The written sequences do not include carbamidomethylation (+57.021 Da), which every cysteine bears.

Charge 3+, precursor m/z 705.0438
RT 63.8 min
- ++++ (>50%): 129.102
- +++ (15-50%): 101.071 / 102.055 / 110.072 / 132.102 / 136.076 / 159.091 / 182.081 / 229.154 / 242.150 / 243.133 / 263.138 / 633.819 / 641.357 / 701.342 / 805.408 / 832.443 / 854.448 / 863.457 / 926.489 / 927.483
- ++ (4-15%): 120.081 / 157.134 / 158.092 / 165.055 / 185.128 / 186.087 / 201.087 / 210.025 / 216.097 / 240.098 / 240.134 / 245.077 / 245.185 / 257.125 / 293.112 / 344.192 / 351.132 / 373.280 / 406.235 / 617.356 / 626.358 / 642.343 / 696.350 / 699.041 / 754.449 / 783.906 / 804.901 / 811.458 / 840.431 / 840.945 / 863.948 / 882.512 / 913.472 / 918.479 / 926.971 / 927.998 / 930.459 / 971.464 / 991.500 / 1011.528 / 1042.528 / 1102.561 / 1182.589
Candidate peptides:
  LAKAEQLGAEGNVDESQKIL | firm
PTMs: none | Calculated mass: 2112.1063 Da | Share of listed intensity explained: 27% | Backbone bonds with an ion: 11 of 19 | Protein match: Putative RNA-binding protein Luc7-like 1 (LUC7L, Q9NQ29) | Organism: Homo sapiens | Precursor neutral mass: 2112.110 Da
Peak annotations: immonium Q (101.071), immonium E (102.055), y1 (132.102), a2 (157.134), b2 (185.128), int LGA (242.150), y2 (245.185), int SQK (344.192), y3 (373.280), b8^2 (406.235), b6 (641.357), precursor-H2O^3 (699.041), b7 (754.449), b8 (811.458), y7 (832.443), b9 (882.512), b19^2 (991.500), b10 (1011.528), y10 (1102.561), b12 (1182.589)

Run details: The sample was obtained from Homo sapiens. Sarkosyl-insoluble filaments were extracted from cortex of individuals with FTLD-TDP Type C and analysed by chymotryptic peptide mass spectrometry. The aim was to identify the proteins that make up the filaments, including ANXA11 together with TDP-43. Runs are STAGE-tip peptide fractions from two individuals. The sample: material: prefrontal cortex, sarkosyl-insoluble filament extract; clinical group: FTLD-TDP type C; extract: sarkosyl-insoluble, chymotrypsin digest; fraction: 2. Protease: chymotrypsin. Instrument used: Q Exactive Plus. Fragmentation used: HCD.